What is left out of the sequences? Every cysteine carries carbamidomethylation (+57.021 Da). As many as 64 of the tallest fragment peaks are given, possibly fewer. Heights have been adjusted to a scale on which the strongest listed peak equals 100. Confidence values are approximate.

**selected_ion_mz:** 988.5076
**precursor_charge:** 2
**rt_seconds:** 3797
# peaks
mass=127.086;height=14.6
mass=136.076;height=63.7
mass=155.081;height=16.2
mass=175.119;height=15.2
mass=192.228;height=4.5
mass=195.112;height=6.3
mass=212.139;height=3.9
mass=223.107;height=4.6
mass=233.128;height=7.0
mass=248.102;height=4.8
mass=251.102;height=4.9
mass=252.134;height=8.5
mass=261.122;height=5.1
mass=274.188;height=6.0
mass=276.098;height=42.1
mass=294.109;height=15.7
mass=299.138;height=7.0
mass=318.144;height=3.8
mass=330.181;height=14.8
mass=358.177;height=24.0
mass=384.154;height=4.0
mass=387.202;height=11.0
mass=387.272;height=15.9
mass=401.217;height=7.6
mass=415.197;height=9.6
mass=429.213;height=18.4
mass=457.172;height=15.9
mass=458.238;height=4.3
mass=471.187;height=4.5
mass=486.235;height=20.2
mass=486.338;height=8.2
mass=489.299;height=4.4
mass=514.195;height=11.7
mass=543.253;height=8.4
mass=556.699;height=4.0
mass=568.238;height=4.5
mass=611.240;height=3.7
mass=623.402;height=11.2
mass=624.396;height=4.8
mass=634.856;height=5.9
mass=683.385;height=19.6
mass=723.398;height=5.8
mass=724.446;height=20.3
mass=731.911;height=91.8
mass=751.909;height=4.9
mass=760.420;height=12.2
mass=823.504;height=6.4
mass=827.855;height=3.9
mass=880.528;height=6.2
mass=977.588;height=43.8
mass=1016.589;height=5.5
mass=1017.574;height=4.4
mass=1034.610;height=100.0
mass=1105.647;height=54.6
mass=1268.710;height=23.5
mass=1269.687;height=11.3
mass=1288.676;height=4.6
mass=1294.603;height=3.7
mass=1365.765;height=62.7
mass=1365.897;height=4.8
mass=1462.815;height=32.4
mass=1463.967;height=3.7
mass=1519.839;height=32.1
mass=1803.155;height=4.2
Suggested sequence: [+43.0058]-SYYGPPYAGPGVTHVIVR
Certainty: 99%
Modified residues: carbamylation on the N-terminus | Calculated monoisotopic mass: 1974.9952 Da | Precursor mass error: +2.8 ppm | Backbone bonds with an ion: 15 of 17 | From protein: Pleckstrin homology domain-containing family B member 1 (PLEKHB1, Q9UF11) | Position in protein: 191-208 | Observed mass: 1975.001 Da | Order not shown by the fragments: S1-Y2, G11-V12
Annotation:
  127.09 int(GP-CO)
  136.08 Y immonium
  155.08 int(GP)
  175.12 y1
  195.11 int(PP)
  233.13 int(PY-CO)
  252.13 int(GPP)
  261.12 int(PY)
  274.19 y2
  276.10 b2-H2O
  294.11 b2
  318.14 int(YGP)
  358.18 int(PPY)
  384.15 int(YYG)
  387.27 y3
  415.20 int(YGPP)
  429.21 int(PPYA)
  457.17 b3
  486.24 int(PPYAG)
  486.34 y4
  489.30 y9 2+
  514.20 b4
  543.25 int(PYAGPG)
  611.24 b5
  623.40 y5
  634.86 y12 2+
  683.39 y13 2+
  723.40 y14-NH3 2+
  724.45 y6
  731.91 y14 2+
  751.91 y15-NH3 2+
  760.42 y15 2+
  880.53 y8
  977.59 y9
  1017.57 y10-NH3
  1034.61 y10
  1105.65 y11
  1268.71 y12
  1365.77 y13
  1462.82 y14
  1519.84 y15

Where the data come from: organism=Homo sapiens. Experimental condition: clinical group: histologically normal; time: adult; material: spinal cord; extract: basic reversed-phase peptide fractionation; method: basic reversed-phase fractionation, LTQ Orbitrap Elite; fraction: 17. Protease for the digest: trypsin. Frag. method: HCD.